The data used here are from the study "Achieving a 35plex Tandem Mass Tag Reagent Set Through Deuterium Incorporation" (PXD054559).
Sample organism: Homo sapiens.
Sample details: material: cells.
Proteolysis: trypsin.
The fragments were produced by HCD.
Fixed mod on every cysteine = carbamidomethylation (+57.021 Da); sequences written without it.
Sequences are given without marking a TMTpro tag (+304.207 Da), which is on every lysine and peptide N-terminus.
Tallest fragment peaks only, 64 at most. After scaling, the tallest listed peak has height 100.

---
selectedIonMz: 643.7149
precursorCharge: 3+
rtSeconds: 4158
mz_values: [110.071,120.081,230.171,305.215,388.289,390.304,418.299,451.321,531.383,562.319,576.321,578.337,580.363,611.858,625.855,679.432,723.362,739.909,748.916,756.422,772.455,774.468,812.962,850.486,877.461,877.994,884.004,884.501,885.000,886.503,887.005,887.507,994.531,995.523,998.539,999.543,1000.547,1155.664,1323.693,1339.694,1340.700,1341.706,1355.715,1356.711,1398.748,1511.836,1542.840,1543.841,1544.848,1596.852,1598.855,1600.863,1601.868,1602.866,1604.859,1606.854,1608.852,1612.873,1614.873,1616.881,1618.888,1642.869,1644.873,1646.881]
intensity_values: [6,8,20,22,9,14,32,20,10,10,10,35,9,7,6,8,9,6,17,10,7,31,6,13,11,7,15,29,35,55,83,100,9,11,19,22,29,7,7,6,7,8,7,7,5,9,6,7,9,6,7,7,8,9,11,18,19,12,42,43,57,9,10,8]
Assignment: no confident match
Neutral mass: 1928.123 Da